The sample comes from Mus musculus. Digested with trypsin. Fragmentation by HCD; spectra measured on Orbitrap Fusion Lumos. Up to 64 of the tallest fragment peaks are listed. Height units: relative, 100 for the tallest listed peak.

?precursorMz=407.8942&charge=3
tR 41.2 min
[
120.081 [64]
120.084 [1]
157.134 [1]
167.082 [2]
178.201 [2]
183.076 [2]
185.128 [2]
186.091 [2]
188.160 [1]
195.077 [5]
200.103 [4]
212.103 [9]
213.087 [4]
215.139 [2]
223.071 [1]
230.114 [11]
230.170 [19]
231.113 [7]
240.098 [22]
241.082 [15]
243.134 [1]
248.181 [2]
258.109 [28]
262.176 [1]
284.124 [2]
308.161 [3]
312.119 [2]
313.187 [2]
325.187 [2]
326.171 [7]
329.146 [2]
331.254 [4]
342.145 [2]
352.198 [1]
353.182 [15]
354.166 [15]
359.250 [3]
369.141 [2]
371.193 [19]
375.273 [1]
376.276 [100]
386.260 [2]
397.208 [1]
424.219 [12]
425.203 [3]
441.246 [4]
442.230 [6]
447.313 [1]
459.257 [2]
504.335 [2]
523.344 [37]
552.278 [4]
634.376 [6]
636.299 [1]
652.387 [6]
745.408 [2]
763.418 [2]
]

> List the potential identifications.
1. QEIAQEFK[TMT6plex], high

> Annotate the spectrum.
y1 376.276, y2 523.344, y2^2+ 262.176, y3 652.387, b2 258.109, b3 371.193, b4 442.230, y1-NH3 359.250, y3-H2O 634.376, y4-NH3 763.418, b2-H2O 240.098, b2-NH3 241.082, b3-H2O 353.182, b3-NH3 354.166, b4-H2O 424.219, b4-NH3 425.203, b5-H2O 552.278, a2 230.114, internal-IA-CO 157.134, internal-IA 185.128, internal-AQ 200.103, internal-EI-CO 215.139, internal-EI 243.134, internal-IAQ 313.187, internal-AQE 329.146, immonium F 120.081, cleaved tag 230.170